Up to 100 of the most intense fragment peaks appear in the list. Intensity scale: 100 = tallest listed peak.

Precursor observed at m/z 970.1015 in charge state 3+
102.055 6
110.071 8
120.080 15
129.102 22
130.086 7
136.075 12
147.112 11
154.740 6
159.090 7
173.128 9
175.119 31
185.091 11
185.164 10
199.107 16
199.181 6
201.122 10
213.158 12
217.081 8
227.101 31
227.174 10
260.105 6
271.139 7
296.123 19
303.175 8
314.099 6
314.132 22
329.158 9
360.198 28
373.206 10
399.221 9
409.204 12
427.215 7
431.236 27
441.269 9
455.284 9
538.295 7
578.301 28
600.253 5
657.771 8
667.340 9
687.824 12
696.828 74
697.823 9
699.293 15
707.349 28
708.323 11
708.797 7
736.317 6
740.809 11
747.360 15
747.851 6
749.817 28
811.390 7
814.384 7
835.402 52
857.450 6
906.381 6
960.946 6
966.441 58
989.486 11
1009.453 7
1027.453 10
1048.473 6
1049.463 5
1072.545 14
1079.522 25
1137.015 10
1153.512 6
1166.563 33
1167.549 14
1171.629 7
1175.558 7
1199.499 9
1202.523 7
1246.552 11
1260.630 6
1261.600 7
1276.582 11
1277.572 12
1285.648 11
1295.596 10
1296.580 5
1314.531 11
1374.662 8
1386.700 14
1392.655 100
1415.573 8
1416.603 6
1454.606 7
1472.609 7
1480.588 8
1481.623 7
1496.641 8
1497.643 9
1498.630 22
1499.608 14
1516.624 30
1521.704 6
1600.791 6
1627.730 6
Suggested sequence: LSTVHEGSSEGDDTTPESLMQEFAGQR
Posterior probability: 99%
PTMs: none
Monoisotopic mass: 2907.2829 Da
Matched intensity: 66%
Backbone bonds with an ion: 20 of 26
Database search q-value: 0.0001
Annotation: 102.055 (imm E); 110.071 (imm H); 120.080 (imm F); 173.128 (a2); 175.119 (y1); 199.107 (int(TP)); 201.122 (b2); 217.081 (int(SE)); 227.101 (int(PE)); 260.105 (int(MQ)); 296.123 (int(PES-18)); 303.175 (y2); 314.132 (int(PES)); 360.198 (y3); 409.204 (y7-18(2+)); 427.215 (int(PESL)); 431.236 (y4); 538.295 (b5); 578.301 (y5); 600.253 (b12(2+)); 657.771 (b13(2+)); 667.340 (b6); 687.824 (y12-18(2+)); 696.828 (y12(2+)); 699.293 (b14-18(2+)); 707.349 (y6); 747.360 (y13(2+)); 749.817 (b15-18(2+)); 811.390 (b8); 835.402 (y7); 906.381 (b18-18(2+)); 966.441 (y8); 1009.453 (b10-18); 1027.453 (b10); 1049.463 (y19(2+)); 1079.522 (y9); 1166.563 (y10); 1199.499 (b12); 1277.572 (y11-18); 1295.596 (y11); 1314.531 (b13); 1374.662 (y12-18); 1392.655 (y12); 1415.573 (b14); 1498.630 (b15-18); 1516.624 (b15)

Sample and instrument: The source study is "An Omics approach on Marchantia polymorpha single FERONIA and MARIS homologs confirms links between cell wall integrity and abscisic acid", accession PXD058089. Species sampled: Marchantia polymorpha. Recorded for this sample: run type: fraction series; material: thallus with rhizoids; pooled conditions: Tak-1, Tak-2, Mpfer-1, Mpmri-1; extract: strong cation exchange fractionation; fraction: SCX fraction 7. The peptides result from digestion with trypsin. Peptides were fragmented with HCD and the spectra were recorded on Q Exactive Plus.